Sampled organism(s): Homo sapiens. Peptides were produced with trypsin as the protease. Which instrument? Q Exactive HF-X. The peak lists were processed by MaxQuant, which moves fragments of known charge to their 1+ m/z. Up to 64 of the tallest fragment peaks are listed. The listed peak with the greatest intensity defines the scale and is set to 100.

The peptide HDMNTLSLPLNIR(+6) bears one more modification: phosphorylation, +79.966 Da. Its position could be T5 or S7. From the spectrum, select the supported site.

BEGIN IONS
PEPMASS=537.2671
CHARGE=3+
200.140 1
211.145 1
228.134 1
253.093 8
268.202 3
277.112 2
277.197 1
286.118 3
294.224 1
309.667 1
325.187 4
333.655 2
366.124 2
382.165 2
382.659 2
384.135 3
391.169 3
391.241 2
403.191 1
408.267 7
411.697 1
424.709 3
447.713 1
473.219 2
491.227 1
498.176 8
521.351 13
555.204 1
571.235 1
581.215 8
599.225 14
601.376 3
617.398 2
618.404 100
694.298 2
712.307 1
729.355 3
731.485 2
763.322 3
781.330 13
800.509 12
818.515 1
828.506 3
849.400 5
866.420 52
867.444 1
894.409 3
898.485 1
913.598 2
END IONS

The modified site is S7, giving HDMNTLS(ph)LPLNIR(+6). The ion evidence from b5 at 599.225, b6 at 712.307 and y7 at 898.485 matches a modified S7 and not a modification on T5.

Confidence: 0.99
Peak annotations: 200.140: int(LN-CO); 211.145: int(LP); 228.134: int(LN); 253.093: b2; 277.197: y2-NH3; 294.224: y2; 325.187: int(PLN); 366.124: b3-H2O; 384.135: b3; 391.169: b7-H3PO4++; 391.241: y3-NH3; 408.267: y3; 447.713: b8-H3PO4++; 491.227: int(LS(ph)LP); 498.176: b4; 521.351: y4; 581.215: b5-H2O; 599.225: b5; 601.376: y5-NH3; 618.404: y5; 694.298: b6-H2O; 712.307: b6; 731.485: y6; 781.330: b7-H3PO4; 800.509: y7-H3PO4; 894.409: b8-H3PO4; 898.485: y7; 913.598: y8-H3PO4